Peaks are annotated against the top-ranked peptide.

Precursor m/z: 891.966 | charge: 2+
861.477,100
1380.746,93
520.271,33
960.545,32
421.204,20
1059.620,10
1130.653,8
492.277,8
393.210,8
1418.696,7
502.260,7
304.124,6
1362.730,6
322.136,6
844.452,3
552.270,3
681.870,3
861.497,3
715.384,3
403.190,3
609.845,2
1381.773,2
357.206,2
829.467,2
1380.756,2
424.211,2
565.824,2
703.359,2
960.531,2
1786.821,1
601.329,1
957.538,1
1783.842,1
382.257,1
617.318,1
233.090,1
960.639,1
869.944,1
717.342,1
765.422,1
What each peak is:
322.136 → b(3) +YSA
421.204 → b(4) +V
520.271 → b(5) +V
617.318 → b(6) +P
829.467 → b(8) +VI
957.538 → b(9) +Q
1362.730 → b(12) +YNK
681.870 → b(12)(2+)
233.090 → b(2)-H2O
304.124 → b(3)-H2O
403.190 → b(4)-H2O
502.260 → b(5)-H2O
393.210 → a(4)
492.277 → a(5)
601.329 → internal-PVIQY
Hits:
1) YSAVVPVIQYNKSSID	90%
Modified residues: none; Molecular formula: C81H127N19O26; Theoretical neutral mass: 1781.9200 Da; Intensity explained: 27%; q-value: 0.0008; Neutral mass: 1781.917 Da

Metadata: Digestion was done with trypsin. These are CID spectra acquired on timsTOF Pro.